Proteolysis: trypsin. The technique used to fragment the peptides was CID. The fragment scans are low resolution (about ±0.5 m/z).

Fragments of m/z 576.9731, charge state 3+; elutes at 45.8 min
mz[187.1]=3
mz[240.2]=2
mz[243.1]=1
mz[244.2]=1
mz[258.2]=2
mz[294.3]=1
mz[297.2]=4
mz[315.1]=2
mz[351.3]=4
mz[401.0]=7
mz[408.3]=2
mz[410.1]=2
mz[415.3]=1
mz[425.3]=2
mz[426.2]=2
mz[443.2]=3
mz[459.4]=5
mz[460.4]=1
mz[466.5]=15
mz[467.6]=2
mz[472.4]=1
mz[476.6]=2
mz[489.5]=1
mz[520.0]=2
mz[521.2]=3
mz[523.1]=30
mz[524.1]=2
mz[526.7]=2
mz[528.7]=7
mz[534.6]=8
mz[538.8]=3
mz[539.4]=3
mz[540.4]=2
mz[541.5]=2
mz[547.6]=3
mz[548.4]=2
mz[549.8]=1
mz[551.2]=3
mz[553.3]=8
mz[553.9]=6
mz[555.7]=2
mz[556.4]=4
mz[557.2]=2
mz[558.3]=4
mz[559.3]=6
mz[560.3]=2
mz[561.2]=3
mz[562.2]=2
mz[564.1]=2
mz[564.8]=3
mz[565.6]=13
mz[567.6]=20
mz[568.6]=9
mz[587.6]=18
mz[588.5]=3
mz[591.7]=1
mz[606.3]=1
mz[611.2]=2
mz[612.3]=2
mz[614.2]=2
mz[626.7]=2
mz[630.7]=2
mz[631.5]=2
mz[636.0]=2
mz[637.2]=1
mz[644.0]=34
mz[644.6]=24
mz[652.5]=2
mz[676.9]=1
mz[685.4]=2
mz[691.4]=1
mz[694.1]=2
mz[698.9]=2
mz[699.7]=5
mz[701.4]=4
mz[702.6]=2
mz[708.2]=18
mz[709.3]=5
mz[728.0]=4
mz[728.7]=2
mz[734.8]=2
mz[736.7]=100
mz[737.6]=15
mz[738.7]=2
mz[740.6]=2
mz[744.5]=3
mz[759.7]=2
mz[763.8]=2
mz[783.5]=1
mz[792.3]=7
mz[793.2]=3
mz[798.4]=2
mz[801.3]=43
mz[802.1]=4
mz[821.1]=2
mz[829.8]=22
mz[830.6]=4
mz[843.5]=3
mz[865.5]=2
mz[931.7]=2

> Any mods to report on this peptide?
Negative.

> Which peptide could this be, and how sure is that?
AGEGQLEIMVNKGNIR (almost certain)

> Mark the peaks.
b3	258.2
b5	443.2
y4	459.4
y4 M+1	460.4
y8++	466.5
y9++	523.1
y14+++	534.6
b6	556.4
b6 M+1	557.2
y10++	587.6
y11++	644.0
b7	685.4
y6	701.4
y6 M+1	702.6
y12++	708.2
y13++	736.7
y14++	801.3
y15++	829.8

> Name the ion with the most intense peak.
The peak at m/z 736.7 is y13++: the last 13 residues (GQLEIMVNKGNIR), charge 2+.

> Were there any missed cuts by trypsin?
Count: 1. Location: after K12.